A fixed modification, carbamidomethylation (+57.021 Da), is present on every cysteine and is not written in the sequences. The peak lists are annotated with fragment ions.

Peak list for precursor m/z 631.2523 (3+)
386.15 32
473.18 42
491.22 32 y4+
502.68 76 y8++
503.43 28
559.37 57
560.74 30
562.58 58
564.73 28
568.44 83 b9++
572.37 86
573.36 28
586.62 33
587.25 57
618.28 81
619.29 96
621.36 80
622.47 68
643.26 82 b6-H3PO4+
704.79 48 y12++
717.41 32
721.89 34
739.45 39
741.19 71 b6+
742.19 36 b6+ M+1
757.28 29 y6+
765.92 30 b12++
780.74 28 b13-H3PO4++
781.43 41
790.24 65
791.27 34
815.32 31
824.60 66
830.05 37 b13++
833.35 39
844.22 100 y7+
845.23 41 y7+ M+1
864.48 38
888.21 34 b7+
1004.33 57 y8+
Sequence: RCS[+79.9663]SGLFCSEHEQSK
ID confidence: likely
Other candidates: RCSS[+79.9663]GLFCSEHEQSK - unlikely
The doubt is over which residue is modified.
From protein: Interleukin-1 receptor-associated kinase 3 (Irak3, Q8K4B2) | Organism: Mus musculus | Measured neutral mass: 1890.735 Da

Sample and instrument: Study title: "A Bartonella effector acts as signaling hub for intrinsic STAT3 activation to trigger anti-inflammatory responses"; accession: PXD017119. Sample from Mus musculus. Sample conditions: strain: JAWS II; extract: TiO2 phosphopeptide enrichment. Mass spectrometer: LTQ Orbitrap Elite. Expect fragment mass errors of up to 0.5 m/z.